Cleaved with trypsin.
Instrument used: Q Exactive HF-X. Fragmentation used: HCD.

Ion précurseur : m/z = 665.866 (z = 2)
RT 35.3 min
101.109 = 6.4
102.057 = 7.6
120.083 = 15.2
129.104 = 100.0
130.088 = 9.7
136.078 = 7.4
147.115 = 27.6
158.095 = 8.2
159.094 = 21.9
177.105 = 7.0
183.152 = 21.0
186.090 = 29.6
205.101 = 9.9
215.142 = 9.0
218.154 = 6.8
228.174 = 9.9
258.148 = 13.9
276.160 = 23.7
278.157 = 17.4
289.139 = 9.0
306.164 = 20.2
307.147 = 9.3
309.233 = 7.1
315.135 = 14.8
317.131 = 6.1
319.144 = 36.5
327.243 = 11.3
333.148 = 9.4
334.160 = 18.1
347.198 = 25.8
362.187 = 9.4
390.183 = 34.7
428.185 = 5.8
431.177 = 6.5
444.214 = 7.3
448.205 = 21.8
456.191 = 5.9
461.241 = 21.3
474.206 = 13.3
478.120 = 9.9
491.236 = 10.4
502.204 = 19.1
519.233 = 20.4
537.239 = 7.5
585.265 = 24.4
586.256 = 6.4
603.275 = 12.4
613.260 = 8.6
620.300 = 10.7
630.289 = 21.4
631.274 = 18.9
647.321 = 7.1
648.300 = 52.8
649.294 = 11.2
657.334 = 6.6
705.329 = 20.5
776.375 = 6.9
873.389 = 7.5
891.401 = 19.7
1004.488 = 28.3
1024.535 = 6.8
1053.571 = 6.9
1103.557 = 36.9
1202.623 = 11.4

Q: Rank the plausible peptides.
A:
- KVVIS(fo)APASGDMK: 90%

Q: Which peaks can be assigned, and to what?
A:
a1	101.109
y1-H2O	129.104
y1-NH3	130.088
y1	147.115
b2	228.174
y2	278.157
b3-H2O	309.233
b3	327.243
internal PASGD	428.185
y5-H2O	519.233
y5	537.239
y7	705.329
y8	776.375
y9-H2O	873.389
y9	891.401
y10	1004.488
b11	1053.571
y11	1103.557
y12	1202.623

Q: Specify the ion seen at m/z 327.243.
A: m/z 327.243 corresponds to b3, i.e. the first 3 residues (KVV), charge 1+.